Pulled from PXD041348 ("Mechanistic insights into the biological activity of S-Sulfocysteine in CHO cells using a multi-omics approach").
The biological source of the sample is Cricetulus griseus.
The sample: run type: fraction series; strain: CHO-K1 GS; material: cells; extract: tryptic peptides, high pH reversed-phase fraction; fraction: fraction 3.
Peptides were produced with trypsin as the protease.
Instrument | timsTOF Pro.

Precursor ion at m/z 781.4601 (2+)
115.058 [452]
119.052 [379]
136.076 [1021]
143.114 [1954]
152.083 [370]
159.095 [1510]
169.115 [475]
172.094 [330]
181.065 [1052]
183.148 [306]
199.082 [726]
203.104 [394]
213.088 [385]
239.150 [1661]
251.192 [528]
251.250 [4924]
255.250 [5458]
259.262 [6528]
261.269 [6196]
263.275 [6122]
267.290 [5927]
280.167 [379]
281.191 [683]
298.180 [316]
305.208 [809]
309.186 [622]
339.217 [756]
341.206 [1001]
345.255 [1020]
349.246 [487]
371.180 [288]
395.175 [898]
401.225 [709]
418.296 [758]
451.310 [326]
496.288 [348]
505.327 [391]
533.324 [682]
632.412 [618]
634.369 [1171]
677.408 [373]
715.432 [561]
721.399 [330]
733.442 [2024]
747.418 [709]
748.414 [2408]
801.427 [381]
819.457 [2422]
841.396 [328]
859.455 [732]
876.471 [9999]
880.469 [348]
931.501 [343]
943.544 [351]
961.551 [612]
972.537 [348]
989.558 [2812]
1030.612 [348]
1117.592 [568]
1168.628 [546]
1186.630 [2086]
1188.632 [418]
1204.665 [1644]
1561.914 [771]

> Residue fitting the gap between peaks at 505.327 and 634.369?
Peak-to-peak difference 129.042; matches glutamate (E), residue mass 129.043.

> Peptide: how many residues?
It contains 12 residues.

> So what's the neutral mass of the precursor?
The m/z less the proton mass (1.00728), all multiplied by 2, is 1560.906 Da.

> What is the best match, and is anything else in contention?
(tmtpro)-LSENAGIQSLLL - 99%

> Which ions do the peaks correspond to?
mz,ion
418.30,b1 +(tmtpro)-L
505.33,b2 +S
634.37,b3 +E
748.41,b4 +N
819.46,b5 +A
876.47,b6 +G
989.56,b7 +I
1204.67,b9 +QS
801.43,b5-H2O
859.46,b6-NH3
972.54,b7-NH3
1186.63,b9-H2O
1561.91,prec